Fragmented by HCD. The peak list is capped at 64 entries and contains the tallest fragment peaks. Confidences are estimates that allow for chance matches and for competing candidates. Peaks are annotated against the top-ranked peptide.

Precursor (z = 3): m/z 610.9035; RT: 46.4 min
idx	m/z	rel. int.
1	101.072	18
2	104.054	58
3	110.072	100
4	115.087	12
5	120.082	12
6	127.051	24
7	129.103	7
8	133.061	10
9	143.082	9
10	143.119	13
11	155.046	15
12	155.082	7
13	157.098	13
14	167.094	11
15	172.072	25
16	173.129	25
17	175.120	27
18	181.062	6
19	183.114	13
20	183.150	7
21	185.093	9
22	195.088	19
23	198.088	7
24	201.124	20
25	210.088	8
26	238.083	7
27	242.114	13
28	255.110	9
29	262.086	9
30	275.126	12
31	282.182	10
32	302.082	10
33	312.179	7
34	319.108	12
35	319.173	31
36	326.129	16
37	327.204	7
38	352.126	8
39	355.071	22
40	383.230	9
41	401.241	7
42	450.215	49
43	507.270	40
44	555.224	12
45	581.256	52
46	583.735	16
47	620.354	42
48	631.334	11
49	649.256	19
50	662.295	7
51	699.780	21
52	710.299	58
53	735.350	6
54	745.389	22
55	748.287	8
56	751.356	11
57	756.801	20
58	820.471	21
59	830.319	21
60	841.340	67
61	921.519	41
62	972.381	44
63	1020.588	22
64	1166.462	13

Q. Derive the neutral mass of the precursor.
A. M = (m/z − 1.00728) × 3 = 1829.689 Da.

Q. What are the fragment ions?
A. 175.120 is y(1) +R, 319.173 is y(3) +GS, 450.215 is y(4) +M, 581.256 is y(5) +M, 710.299 is y(6) +E, 841.340 is y(7) +M, 972.381 is y(8) +M, 555.224 is y(9)^2 +H, 1166.462 is y(10) +G, 583.735 is y(10)^2, 649.256 is y(11)^2 +M, 699.780 is y(12)^2 +T, 756.801 is y(13)^2 +N, 830.319 is y(14)^2 +M(+15.99), 172.072 is b(2) +GN, 319.108 is b(3) +M(+15.99), 748.287 is y(13)-NH3^2, 155.046 is b(2)-NH3, 255.110 is b(3)-CH4SO, 302.082 is b(3)-NH3, 167.094 is int(GH-CO), 195.088 is int(GH), 262.086 is int(NM(+15.99)), 326.129 is int(MGH), 104.054 is M immonium, 110.072 is H immonium

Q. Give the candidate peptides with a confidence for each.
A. GNM(+15.99)NTMGHMMEMMGSR
Estimated probability: 0.99

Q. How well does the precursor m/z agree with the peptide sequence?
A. Theoretical m/z 610.9009; mass error +4.2 ppm.

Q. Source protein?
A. Cyclic AMP-responsive element-binding protein 5 (CREB5, Q02930), residues 250 to 265.